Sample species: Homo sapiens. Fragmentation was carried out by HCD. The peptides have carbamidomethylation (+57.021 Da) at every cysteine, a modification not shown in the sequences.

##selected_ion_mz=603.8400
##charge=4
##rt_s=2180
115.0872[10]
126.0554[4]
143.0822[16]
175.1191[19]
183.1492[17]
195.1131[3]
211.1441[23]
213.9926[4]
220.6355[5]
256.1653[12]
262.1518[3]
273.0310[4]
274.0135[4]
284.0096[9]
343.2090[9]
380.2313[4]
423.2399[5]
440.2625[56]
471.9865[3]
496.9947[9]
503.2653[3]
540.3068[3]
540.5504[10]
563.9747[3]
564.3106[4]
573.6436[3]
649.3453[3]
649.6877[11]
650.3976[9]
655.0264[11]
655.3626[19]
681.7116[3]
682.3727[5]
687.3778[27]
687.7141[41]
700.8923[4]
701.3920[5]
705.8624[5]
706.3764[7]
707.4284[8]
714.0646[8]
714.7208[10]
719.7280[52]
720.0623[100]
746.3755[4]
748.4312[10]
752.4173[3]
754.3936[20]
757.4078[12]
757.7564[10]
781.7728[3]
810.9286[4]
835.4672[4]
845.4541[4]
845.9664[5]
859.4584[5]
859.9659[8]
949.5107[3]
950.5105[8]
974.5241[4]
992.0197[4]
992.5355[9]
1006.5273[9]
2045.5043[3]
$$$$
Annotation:
y1 +R 175.1191
y3 +PA 343.2090
y4 +P 440.2625
y4²⁺ 220.6355
y6 +PL 650.3976
y14²⁺ 700.8923
y19³⁺ 655.0264
y20³⁺ +P 687.3778
y21³⁺ +P 719.7280
b2 +AA 143.0822
b3 +L 256.1653
y4-NH3 423.2399
b14-H2O²⁺ 701.3920
a2 115.0872
y19³⁺+i 655.3626
y20³⁺+i 687.7141
y21³⁺+i 720.0623
Peptide call: AALPPPPRPDRGPPGTQGPLPPAR, probability 0.90
Modified residues: none; Calculated mass: 2411.3186 Da; Mass error: +5.1 ppm; Protein match: Ras association domain-containing protein 7 (RASSF7, Q02833); Observed mass: 2411.331 Da; Residues whose order the peaks leave open: P6-D10, R11-G18, P19-L20, P22-A23